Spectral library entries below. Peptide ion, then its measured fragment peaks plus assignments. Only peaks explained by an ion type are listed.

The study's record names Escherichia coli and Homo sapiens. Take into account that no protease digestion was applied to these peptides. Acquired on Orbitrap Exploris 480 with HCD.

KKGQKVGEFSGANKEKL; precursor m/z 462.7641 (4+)
1. 120.081|0.234 (F immonium)
2. 129.102|1.000 (b2²⁺)
3. 132.102|0.091 (y1)
4. 260.197|0.116 (y2)
5. 326.712|0.104 (b6-NH3²⁺)
6. 335.224|0.101 (b6²⁺)
7. 458.508|0.221 (precursor-NH3⁴⁺)
8. 458.759|0.292 (precursor-NH3⁴⁺ 13C)
9. 497.271|0.183 (y9²⁺)
10. 517.334|0.083 (y4)
11. 531.288|0.103 (y15³⁺)
12. 573.983|0.148 (y16³⁺)
13. 574.319|0.273 (y16³⁺ 13C)
14. 590.300|0.213 (y11²⁺)
15. 631.378|0.099 (y5)
16. 759.435|0.180 (y7)
17. 846.464|0.131 (y8)
How sure: firm, 99%

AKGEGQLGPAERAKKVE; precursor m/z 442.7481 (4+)
1. 120.081|0.316 (b3-H2O²⁺)
2. 148.061|0.114 (y1)
3. 200.140|0.082 (b2)
4. 247.130|0.167 (y2)
5. 286.147|0.079 (b6²⁺)
6. 343.203|0.337 (y9³⁺)
7. 362.209|0.102 (y10³⁺)
8. 375.225|0.079 (y3)
9. 465.771|0.237 (y8²⁺)
10. 514.299|0.920 (y9²⁺)
11. 542.810|1.000 (y10²⁺)
12. 554.258|0.138 (b6-NH3)
13. 571.282|0.408 (b6)
14. 599.353|0.283 (y11²⁺)
15. 599.856|0.285 (y11²⁺ 13C)
How sure: firm, 98%